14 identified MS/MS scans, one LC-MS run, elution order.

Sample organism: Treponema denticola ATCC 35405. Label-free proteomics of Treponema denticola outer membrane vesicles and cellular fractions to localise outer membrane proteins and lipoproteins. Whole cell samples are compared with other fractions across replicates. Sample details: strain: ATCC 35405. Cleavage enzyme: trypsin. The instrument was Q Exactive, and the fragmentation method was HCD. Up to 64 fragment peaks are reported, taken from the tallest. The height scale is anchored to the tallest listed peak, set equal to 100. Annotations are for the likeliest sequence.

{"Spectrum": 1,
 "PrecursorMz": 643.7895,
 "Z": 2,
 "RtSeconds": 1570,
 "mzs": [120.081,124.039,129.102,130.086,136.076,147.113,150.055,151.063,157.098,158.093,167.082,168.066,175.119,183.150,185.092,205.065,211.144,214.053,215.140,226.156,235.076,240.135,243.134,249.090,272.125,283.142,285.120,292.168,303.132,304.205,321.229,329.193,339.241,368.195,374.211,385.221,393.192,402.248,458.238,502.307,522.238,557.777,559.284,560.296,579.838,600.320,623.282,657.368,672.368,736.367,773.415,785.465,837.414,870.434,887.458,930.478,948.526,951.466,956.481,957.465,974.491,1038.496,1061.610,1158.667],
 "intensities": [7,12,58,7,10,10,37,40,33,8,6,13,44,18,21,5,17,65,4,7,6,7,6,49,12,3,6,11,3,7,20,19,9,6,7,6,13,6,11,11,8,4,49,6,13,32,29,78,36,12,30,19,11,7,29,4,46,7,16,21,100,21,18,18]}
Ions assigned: y1 +R = 175.119, y3 +AM(ox) = 393.192, y4 +E = 522.238, y5 +T = 623.282, y6 +L = 736.367, y7 +T = 837.414, y8 +N = 951.466, y9 +S = 1038.496, b2 +TM(ox) = 249.090, y1-NH3 = 158.093, y3-CH4SO = 329.193, y4-CH4SO = 458.238, y5-CH4SO = 559.284, y6-CH4SO = 672.368, y7-CH4SO = 773.415, y8-CH4SO = 887.458, y9-CH4SO = 974.491, b2-CH4SO = 185.092, b3-CH4SO = 272.125
Peptide: TM(ox)SNTLTEAM(ox)R (secure, 99%)
Monoisotopic mass: 1285.5642 Da
Matched intensity: 41%
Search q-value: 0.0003
Protein: Methyl-accepting chemotaxis protein (TDE_2270, Q73KE8)
Position in protein: 594-604

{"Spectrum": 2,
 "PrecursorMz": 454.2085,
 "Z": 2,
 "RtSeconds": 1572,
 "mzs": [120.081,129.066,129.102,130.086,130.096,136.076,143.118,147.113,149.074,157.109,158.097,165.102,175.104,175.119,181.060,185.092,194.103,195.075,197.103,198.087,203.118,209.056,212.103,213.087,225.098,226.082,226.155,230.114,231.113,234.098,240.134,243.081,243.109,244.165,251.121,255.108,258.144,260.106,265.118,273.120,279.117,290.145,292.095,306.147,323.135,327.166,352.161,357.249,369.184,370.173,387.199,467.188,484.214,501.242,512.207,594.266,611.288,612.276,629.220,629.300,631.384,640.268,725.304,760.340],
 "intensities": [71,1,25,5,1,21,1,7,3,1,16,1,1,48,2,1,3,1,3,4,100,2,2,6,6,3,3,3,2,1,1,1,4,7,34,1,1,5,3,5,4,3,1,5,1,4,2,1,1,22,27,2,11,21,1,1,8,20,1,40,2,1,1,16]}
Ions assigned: y1 +R = 175.119, y2 +D = 290.145, y3 +P = 387.199, y4 +N = 501.242, y4++ = 251.121, y5 +Q = 629.300, y6 +M = 760.340, b2 +FM = 279.117, y1-H2O = 157.109, y2-NH3 = 273.120, y3-H2O = 369.184, y3-NH3 = 370.173, y4-NH3 = 484.214, y5-H2O = 611.288, y5-NH3 = 612.276, y5-H2O++ = 306.147, int PD-CO = 185.092, int NP = 212.103, int PD = 213.087, int QN = 243.109, int MQ = 260.106, immonium F = 120.081
Peptide: FMQNPDR (secure, 99%)
Monoisotopic mass: 906.4018 Da
Matched intensity: 59%
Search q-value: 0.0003
Protein: Oligopeptidase F (pepF, Q73JD6)
Position in protein: 230-236

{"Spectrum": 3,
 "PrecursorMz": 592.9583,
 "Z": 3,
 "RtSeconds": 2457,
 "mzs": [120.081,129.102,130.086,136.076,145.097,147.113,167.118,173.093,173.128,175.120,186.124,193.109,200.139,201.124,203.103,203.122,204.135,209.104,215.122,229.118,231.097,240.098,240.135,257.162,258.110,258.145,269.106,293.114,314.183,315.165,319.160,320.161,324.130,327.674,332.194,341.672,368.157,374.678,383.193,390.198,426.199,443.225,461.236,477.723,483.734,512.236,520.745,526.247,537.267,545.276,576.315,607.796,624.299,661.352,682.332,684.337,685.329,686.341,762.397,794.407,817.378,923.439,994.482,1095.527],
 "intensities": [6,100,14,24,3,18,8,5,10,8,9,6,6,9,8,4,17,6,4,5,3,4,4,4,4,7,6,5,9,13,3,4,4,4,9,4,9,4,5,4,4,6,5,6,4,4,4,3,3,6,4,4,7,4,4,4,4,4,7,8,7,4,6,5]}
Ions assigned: y1 +K = 147.113, y2 +G = 204.135, y3 +Q = 332.194, y4 +E = 461.236, y5 +Y = 624.299, y7 +GL = 794.407, y8 +E = 923.439, y9 +A = 994.482, y10 +T = 1095.527, b5 = 545.276, b6 +H = 682.332, b6++ = 341.672, b10++ = 520.745, y1-H2O = 129.102, y1-NH3 = 130.086, y2-H2O = 186.124, y3-H2O = 314.183, y3-NH3 = 315.165, y4-H2O = 443.225, y11-H2O++ = 607.796, b7-H2O++ = 383.193, b10-NH3++ = 512.236, int AEG-H2O = 240.098, int AEG = 258.110, int DAH = 324.130, immonium Y = 136.076
Peptide: KMVDAHTAEGLYEQGK (secure, 99%)
Monoisotopic mass: 1775.8512 Da
Matched intensity: 59%
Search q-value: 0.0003
Protein: Glycine reductase complex protein GrdC (grdC, Q73R51)
Position in protein: 151-166

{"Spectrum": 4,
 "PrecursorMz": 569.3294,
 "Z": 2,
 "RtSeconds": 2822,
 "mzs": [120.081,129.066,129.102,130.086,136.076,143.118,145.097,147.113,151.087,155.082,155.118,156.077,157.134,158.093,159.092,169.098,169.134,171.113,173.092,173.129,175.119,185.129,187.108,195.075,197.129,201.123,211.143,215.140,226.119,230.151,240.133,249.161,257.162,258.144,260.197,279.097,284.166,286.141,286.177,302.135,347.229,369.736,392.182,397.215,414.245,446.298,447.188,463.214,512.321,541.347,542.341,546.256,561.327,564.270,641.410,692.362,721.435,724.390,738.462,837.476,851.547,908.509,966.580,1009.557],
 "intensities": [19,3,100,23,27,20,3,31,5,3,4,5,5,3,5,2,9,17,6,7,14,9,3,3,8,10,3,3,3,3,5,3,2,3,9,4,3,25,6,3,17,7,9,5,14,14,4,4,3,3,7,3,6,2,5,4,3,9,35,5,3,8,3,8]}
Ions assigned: y1 +K = 147.113, y2 +L = 260.197, y3 +S = 347.229, y4 +V = 446.298, y5 +D = 561.327, y6 +Y = 724.390, y7 +L = 837.476, y8 +A = 908.509, y9 +T = 1009.557, b2 +KT = 230.151, b6 = 692.362, y1-H2O = 129.102, y1-NH3 = 130.086, int TAL = 286.177, int DVS = 302.135, int LYD = 392.182, immonium Y = 136.076
Peptide: KTALYDVSLK (secure, 99%)
Monoisotopic mass: 1136.6441 Da
Matched intensity: 47%
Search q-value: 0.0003
Protein: ABC transporter, ATP-binding protein (TDE_0167, Q73RC3)
Position in protein: 18-27

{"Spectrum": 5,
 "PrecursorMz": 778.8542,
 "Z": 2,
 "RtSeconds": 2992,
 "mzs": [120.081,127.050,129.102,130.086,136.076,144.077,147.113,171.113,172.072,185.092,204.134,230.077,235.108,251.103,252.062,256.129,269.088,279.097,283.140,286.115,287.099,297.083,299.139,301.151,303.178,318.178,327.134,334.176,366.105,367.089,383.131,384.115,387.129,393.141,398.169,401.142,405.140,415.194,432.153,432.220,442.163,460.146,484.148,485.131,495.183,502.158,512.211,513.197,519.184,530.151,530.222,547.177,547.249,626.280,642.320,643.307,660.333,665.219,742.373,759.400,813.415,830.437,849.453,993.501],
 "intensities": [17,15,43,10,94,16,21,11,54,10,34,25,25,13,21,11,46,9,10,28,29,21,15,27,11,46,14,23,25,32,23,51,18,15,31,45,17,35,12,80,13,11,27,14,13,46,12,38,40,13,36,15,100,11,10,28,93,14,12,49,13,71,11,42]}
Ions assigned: y1 +K = 147.113, y2 +G = 204.134, y3 +N = 318.178, y4 +N = 432.220, y5 +D = 547.249, y6 +I = 660.333, y7 +V = 759.400, y8 +A = 830.437, y9 +Y = 993.501, b2 +NG = 172.072, b3 +N = 286.115, b4 +D = 401.142, y1-H2O = 129.102, y1-NH3 = 130.086, y3-NH3 = 301.151, y4-NH3 = 415.194, y5-NH3 = 530.222, y6-H2O = 642.320, y6-NH3 = 643.307, y7-NH3 = 742.373, y8-NH3 = 813.415, b3-NH3 = 269.088, b4-H2O = 383.131, b4-NH3 = 384.115, b5-NH3 = 547.177, a2 = 144.077, int AV = 171.113, int ND = 230.077, int YA = 235.108, int DY-CO = 251.103, int DY = 279.097, int GND = 287.099, int YY-CO = 299.139, int YY = 327.134, int YAV = 334.176, int NDY = 393.141, int YYA = 398.169, int DYY = 442.163, int DYYA = 513.197, immonium Y = 136.076
Peptide: NGNDYYAVIDNNGK (secure, 99%)
Monoisotopic mass: 1555.6903 Da
Matched intensity: 76%
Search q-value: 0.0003
Protein: Antigen, putative (TDE_2699, Q73J77)
Position in protein: 481-494

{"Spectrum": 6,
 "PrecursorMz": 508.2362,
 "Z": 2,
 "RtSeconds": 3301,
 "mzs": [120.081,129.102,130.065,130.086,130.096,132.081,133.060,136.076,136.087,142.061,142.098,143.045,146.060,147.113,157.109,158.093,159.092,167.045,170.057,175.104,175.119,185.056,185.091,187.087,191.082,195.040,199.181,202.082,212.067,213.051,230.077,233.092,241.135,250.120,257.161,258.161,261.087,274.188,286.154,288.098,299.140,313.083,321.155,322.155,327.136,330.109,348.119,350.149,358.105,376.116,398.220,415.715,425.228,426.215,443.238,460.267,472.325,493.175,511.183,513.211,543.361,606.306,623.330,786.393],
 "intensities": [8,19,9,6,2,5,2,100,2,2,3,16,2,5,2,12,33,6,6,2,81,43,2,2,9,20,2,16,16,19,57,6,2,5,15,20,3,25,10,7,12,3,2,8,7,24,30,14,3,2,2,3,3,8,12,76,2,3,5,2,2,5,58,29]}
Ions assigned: y1 +R = 175.119, y2 +V = 274.188, y3 +W = 460.267, y4 +Y = 623.330, y5 +Y = 786.393, b2 +DN = 230.077, y1-H2O = 157.109, y1-NH3 = 158.093, y2-NH3 = 257.161, y3-NH3 = 443.238, y4-NH3 = 606.306, b2-H2O = 212.067, b2-NH3 = 213.051, b3-NH3 = 376.116, a2 = 202.082, int WV-CO = 258.161, int WV = 286.154, int YY-CO = 299.140, int YW-CO = 322.155, int YY = 327.136, int YW = 350.149, int YYW = 513.211, immonium Y = 136.076, immonium W = 159.092
Peptide: DNYYWVR (secure, 99%)
Monoisotopic mass: 1014.4559 Da
Matched intensity: 69%
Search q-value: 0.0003
Protein: Urocanate hydratase (hutU, Q73JG9)
Position in protein: 486-492

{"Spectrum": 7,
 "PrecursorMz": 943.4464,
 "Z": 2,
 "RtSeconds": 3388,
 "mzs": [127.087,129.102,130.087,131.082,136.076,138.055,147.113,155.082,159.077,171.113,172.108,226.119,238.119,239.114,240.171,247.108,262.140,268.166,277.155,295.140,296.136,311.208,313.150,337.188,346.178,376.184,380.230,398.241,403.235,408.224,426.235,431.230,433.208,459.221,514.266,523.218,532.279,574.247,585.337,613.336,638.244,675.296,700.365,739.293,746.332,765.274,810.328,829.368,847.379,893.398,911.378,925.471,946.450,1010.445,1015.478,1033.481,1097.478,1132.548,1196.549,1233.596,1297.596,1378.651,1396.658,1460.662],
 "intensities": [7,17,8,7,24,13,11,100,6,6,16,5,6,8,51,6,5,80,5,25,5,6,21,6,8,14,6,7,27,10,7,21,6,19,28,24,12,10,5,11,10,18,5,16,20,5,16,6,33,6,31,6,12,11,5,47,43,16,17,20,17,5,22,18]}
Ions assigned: y1 +K = 147.113, y2 +D = 262.140, y3 +N = 376.184, y4 +M(ox) = 523.218, y5 +D = 638.244, y6 +T = 739.293, y7 +A = 810.328, y8 +T = 911.378, y9 +V = 1010.445, y10 +S = 1097.478, y11 +V = 1196.549, y12 +T = 1297.596, y13 +Y = 1460.662, b2 +SA = 159.077, b4 +PG = 313.150, b5 +I = 426.235, y1-H2O = 129.102, y1-NH3 = 130.087, y4-CH4SO = 459.221, y5-CH4SO = 574.247, y6-CH4SO = 675.296, y7-CH4SO = 746.332, y8-CH4SO = 847.379, y9-CH4SO = 946.450, y10-CH4SO = 1033.481, y11-CH4SO = 1132.548, y12-CH4SO = 1233.596, y13-CH4SO = 1396.658, b3-H2O = 238.119, b4-H2O = 295.140, b5-H2O = 408.224, a2 = 131.082, a5 = 398.241, int APG = 226.119, int PGI = 268.166, int PGIY = 431.230, int PGIYT = 532.279, immonium Y = 136.076
Peptide: SAPGIYTVSVTATDM(ox)NDK (secure, 99%)
Monoisotopic mass: 1884.8775 Da
Matched intensity: 66%
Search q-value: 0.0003
Protein: BNR domain protein (TDE_2709, Q73J67)
Position in protein: 525-542

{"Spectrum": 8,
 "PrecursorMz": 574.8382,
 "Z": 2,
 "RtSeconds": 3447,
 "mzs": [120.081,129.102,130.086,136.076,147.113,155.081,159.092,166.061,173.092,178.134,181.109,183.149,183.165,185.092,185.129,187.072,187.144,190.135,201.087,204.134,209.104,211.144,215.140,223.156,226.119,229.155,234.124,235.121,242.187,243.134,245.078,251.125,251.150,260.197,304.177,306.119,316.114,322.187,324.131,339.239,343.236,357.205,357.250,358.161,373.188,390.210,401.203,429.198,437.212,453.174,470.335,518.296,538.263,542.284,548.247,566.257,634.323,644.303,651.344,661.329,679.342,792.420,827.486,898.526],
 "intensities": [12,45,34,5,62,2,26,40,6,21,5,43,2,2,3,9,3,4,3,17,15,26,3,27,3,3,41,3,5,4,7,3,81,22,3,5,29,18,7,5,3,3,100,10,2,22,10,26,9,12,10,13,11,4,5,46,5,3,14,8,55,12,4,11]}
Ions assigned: y1 +K = 147.113, y2 +L = 260.197, y3 +P = 357.250, y4 +I = 470.335, y7 +DEI = 827.486, y8 +A = 898.526, y9++ +H = 518.296, b2 +LH = 251.150, b3 +A = 322.187, b4 +D = 437.212, b5 +E = 566.257, b6 +I = 679.342, b7 +I = 792.420, y1-H2O = 129.102, y1-NH3 = 130.086, y2-H2O = 242.187, y3-H2O = 339.239, b3-H2O = 304.177, b5-H2O = 548.247, b6-H2O = 661.329, a2 = 223.156, a5 = 538.263, a6 = 651.344, int HA-CO = 181.109, int IP-CO = 183.149, int AD = 187.072, int HA = 209.104, int IP = 211.144, int EI-CO = 215.140, int EI = 243.134, int DE = 245.078, int ADE = 316.114, int HAD = 324.131, int DEI = 358.161, int ADEI = 429.198, int HADE = 453.174
Peptide: LHADEIIPLK (secure, 99%)
Monoisotopic mass: 1147.6601 Da
Matched intensity: 76%
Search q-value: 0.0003
Protein: Imidazolonepropionase (hutI, Q73RN8)
Position in protein: 239-248

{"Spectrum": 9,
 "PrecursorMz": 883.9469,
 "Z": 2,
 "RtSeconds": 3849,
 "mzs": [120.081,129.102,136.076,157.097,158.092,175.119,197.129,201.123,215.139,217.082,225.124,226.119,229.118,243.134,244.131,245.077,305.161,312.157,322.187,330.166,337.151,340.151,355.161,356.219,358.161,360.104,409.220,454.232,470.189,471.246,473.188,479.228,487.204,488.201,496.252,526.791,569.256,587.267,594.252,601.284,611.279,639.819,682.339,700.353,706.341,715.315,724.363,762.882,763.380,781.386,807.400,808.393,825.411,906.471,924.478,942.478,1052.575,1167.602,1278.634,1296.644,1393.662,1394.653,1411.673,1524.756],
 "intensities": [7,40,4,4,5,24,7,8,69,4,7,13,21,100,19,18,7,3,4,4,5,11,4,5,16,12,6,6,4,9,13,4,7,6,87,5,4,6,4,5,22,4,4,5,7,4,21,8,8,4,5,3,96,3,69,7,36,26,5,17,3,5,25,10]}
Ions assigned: y1 +R = 175.119, y2 +F = 322.187, y3 +S = 409.220, y4 +S = 496.252, y5 +D = 611.279, y6 +L = 724.363, y7 +T = 825.411, y8 +V = 924.478, y9 +K = 1052.575, y9++ = 526.791, y10 +D = 1167.602, y11 +E = 1296.644, y12 +D = 1411.673, y12++ = 706.341, y13 +I = 1524.756, y13++ = 762.882, b2 +LE = 243.134, b3 +I = 356.219, b4 +D = 471.246, b6 +ED = 715.315, b8 +KV = 942.478, y1-NH3 = 158.092, y2-NH3 = 305.161, y4-NH3 = 479.228, y5-NH3 = 594.252, y7-H2O = 807.400, y8-H2O = 906.471, y8-NH3++ = 454.232, y11-H2O = 1278.634, y11-H2O++ = 639.819, y12-H2O = 1393.662, y12-NH3 = 1394.653, b2-H2O = 225.124, a2 = 215.139, int VT = 201.123, int DE-CO = 217.082, int ID = 229.118, int DK = 244.131, int DE = 245.077, int TLD-H2O = 312.157, int TLD = 330.166, int EID-H2O = 340.151, int EID = 358.161, int DED = 360.104, int IDED = 473.188, int EIDE = 487.204, int DEDK = 488.201, immonium F = 120.081, y13++ isotope = 763.380
Peptide: LEIDEDKVTLDSSFR (secure, 99%)
Monoisotopic mass: 1765.8734 Da
Matched intensity: 89%
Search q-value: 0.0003
Protein: Acyl carrier protein (acpP, Q73NX6)
Position in protein: 16-30

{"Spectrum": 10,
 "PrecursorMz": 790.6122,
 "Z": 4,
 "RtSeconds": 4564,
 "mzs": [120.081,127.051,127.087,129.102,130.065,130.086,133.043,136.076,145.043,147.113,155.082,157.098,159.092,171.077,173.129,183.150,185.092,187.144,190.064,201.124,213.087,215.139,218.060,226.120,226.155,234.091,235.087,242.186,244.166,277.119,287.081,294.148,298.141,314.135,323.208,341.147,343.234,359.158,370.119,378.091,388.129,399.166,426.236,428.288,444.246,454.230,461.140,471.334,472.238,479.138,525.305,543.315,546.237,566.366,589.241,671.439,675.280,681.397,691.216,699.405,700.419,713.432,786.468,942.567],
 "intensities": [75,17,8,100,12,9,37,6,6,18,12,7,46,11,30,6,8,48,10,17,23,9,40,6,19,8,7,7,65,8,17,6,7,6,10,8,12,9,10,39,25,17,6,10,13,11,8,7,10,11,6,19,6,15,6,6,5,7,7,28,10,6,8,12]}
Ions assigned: y1 +K = 147.113, y2 +P = 244.166, y3 +V = 343.234, y4 +K = 471.334, y6 +SI = 671.439, y7 +D = 786.468, y9 +GV = 942.567, b2 +C(cam)G = 218.060, b3 +C(cam) = 378.091, b4 +T = 479.138, b6 +PD = 691.216, y1-H2O = 129.102, y1-NH3 = 130.086, y2-H2O = 226.155, a1 = 133.043, a2 = 190.064, int TPD = 314.135, int GVDS = 359.158, int PDW = 399.166, int SIKV = 428.288, int DSIK = 444.246, int PDWF = 546.237, int PDWFE = 675.280, immonium F = 120.081, immonium W = 159.092
Peptide: C(cam)GC(cam)TPDWFEDTFKDC(cam)NALGVDSIKVPK (probable, 90%)
Monoisotopic mass: 3158.4147 Da
Matched intensity: 55%
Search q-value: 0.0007
Protein: Conserved domain protein (TDE_2737, Q73J39)
Position in protein: 183-209

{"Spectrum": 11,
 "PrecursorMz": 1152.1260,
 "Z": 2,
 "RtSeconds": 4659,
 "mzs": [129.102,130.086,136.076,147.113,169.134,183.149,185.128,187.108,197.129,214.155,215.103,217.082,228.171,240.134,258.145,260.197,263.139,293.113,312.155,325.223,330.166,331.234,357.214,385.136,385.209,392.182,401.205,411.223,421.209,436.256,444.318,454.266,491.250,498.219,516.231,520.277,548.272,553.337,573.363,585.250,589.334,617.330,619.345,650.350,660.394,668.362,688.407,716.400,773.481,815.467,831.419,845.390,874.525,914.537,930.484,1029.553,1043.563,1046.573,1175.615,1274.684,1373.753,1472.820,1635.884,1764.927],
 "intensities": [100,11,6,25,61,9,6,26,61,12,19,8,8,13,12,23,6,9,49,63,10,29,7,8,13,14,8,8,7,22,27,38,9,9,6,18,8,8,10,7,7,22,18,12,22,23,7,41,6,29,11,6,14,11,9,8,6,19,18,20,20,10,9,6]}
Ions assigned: y1 +K = 147.113, y2 +L = 260.197, y3 +A = 331.234, y4 +I = 444.318, y5 +E = 573.363, y6 +S = 660.394, y7 +L = 773.481, y8 +T = 874.525, y10 +GD = 1046.573, y11 +E = 1175.615, y12 +V = 1274.684, y13 +V = 1373.753, y14 +V = 1472.820, y15 +Y = 1635.884, y16 +E = 1764.927, b2 +DV = 215.103, b3 +P = 312.155, b4 +V = 411.223, b6 +KE = 668.362, b7 +Y = 831.419, b9 +VV = 1029.553, y1-H2O = 129.102, y1-NH3 = 130.086, b6-H2O = 650.350, a2 = 187.108, int PVK = 325.223, int DTL = 330.166, int VKE = 357.214, int VVEG = 385.209, int EYV = 392.182, int SEIA = 401.205, int KEY = 421.209, int PVKE = 454.266, int EYVV = 491.250, int VKEY = 520.277, int PVKEY = 617.330, int PVKEYV = 716.400, immonium Y = 136.076
Peptide: DVPVKEYVVVEGDTLSEIALK (secure, 99%)
Monoisotopic mass: 2302.2308 Da
Matched intensity: 68%
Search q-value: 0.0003
Protein: LysM domain protein (TDE_0018, Q73RR7)
Position in protein: 64-84

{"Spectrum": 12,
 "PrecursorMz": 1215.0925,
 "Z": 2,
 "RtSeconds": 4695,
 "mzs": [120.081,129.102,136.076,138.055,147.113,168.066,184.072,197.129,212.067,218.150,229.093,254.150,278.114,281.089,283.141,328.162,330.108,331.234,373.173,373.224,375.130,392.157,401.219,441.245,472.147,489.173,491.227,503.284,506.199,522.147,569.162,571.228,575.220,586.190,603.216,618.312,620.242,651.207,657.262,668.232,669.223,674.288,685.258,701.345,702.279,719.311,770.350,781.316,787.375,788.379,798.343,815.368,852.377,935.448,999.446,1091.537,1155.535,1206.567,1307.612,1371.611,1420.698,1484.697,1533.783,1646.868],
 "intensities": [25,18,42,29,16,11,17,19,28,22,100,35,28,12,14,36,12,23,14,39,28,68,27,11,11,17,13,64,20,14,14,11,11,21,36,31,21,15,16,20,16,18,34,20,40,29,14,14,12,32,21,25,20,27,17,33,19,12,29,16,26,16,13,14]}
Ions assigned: y1 +K = 147.113, y2 +A = 218.150, y3 +I = 331.234, y5 +GD = 503.284, y6 +D = 618.312, y8 +SM(ox) = 852.377, y9 +F = 999.446, y11 +GV = 1155.535, y13 +TD = 1371.611, y14 +I = 1484.697, b2 +NN = 229.093, b3 +Y = 392.157, b4 +N = 506.199, b5 +N = 620.242, b6 +V = 719.311, y1-H2O = 129.102, y7-CH4SO = 701.345, y8-CH4SO = 788.379, y9-CH4SO = 935.448, y11-CH4SO = 1091.537, y13-CH4SO = 1307.612, y14-CH4SO = 1420.698, y15-CH4SO = 1533.783, y16-CH4SO = 1646.868, b2-NH3 = 212.067, b3-NH3 = 375.130, b4-NH3 = 489.173, b5-NH3 = 603.216, b6-NH3 = 702.279, b7-NH3 = 815.368, precursor-NH3++ = 1206.567, int NY = 278.114, int NNV = 328.162, int TDGV = 373.173, int NNVL = 441.245, int YNNV = 491.227, immonium F = 120.081, immonium Y = 136.076
Peptide: NNYNNVLIITDGVFSM(ox)DGDIAK (secure, 99%)
Monoisotopic mass: 2428.1580 Da
Matched intensity: 69%
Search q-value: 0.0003
Protein: 8-amino-7-oxononanoate synthase (TDE_2194, Q73KM3)
Position in protein: 170-191

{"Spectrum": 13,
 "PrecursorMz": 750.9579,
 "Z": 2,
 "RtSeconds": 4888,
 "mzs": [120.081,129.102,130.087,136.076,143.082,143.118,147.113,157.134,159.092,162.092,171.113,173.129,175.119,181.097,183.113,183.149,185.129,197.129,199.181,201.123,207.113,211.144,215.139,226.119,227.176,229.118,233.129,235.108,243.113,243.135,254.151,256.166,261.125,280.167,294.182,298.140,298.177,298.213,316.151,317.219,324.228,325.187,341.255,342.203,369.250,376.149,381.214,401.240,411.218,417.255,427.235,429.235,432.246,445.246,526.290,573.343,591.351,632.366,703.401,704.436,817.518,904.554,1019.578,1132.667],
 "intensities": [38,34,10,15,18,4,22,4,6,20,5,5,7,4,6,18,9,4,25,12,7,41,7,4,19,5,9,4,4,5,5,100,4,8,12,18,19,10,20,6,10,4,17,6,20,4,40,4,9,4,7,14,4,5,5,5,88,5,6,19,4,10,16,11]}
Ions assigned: y1 +K = 147.113, y2 +F = 294.182, y3 +S = 381.214, y5 +PI = 591.351, y6 +L = 704.436, y7 +I = 817.518, y8 +S = 904.554, y9 +D = 1019.578, y10 +I = 1132.667, b2 +AA = 143.082, b3 +L = 256.166, b4 +L = 369.250, y1-H2O = 129.102, y1-NH3 = 130.087, y5-H2O = 573.343, a4 = 341.255, int AL-CO = 157.134, int SI-CO = 173.129, int SI-H2O = 183.113, int LP-CO = 183.149, int AL = 185.129, int LL-CO = 199.181, int SI = 201.123, int SF-CO = 207.113, int LP = 211.144, int LL = 227.176, int ID = 229.118, int SF = 235.108, int PIS-H2O = 280.167, int IDS-H2O = 298.140, int PIS = 298.177, int ALL = 298.213, int IDS = 316.151, int ILP = 324.228, int LID = 342.203, int LIDS = 429.235, int PISF = 445.246, immonium F = 120.081
Peptide: AALLIDSILPISFK (secure, 99%)
Monoisotopic mass: 1499.8963 Da
Matched intensity: 82%
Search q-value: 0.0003
Protein: OmpA family protein (TDE_1992, Q73L73)
Position in protein: 117-130

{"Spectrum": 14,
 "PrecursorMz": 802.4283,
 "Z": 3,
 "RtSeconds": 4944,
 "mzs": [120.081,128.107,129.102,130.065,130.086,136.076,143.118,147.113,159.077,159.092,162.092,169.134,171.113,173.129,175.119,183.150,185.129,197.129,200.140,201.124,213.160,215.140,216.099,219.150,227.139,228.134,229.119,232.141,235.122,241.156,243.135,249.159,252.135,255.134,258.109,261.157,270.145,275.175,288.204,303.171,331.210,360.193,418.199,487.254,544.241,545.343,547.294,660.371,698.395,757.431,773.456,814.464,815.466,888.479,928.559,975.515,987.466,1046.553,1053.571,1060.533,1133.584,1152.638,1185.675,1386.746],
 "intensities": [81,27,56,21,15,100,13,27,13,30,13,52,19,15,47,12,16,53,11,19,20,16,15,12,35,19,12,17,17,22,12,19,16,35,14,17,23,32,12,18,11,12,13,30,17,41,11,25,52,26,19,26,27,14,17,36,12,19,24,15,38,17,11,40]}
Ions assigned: y1 +R = 175.119, y2 +G = 232.141, y3 +V = 331.210, y5 +TI = 545.343, y6 +D = 660.371, y7 +I = 773.456, y8 +D = 888.479, y9 +S = 975.515, y10 +A = 1046.553, y11 +S = 1133.584, b2 +LS = 201.124, b10 = 1060.533, a2 = 173.129, int AEG = 258.109, immonium F = 120.081
Peptide: LSLNEFVAEGLVSASDIDTIVGR (secure, 99%)
Monoisotopic mass: 2404.2486 Da
Matched intensity: 26%
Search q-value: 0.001
Protein: L-gulonate 3-dehydrogenase (TDE_0610, Q73Q34)
Position in protein: 52-74